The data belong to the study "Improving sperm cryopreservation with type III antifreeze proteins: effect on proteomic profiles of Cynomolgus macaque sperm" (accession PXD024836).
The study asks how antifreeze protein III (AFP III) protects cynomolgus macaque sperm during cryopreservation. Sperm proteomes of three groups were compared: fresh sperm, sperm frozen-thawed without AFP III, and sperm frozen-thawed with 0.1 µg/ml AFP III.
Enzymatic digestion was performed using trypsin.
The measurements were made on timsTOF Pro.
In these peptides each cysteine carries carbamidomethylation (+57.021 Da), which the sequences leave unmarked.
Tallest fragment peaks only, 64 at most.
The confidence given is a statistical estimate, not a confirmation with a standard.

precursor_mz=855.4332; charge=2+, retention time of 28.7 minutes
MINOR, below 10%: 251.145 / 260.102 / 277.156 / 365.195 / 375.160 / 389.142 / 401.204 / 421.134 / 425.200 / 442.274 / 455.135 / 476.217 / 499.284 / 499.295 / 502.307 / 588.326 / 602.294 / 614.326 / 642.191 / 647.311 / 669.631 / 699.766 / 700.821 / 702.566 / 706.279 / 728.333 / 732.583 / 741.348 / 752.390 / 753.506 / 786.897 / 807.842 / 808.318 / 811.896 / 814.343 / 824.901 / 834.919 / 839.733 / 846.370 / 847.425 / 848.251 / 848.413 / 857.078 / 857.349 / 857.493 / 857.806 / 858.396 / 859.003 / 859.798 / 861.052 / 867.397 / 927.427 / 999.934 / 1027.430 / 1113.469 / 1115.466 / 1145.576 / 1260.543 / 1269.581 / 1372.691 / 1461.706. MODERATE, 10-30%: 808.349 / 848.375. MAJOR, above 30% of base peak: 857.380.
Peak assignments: 442.274 y4+ | 1372.691 y13+ | 786.897 y15++ | 251.145 b2+ | 814.343 b8+ | 927.427 b9+
Candidate sequences:
- HISSGATCLNNIPGIR, 0.90
Formula: C71H120N24O23S
Calculated monoisotopic mass: 1708.8679 Da
Mass error: -9.4 ppm
Intensity explained: 8%
Bond coverage: 6 of 15
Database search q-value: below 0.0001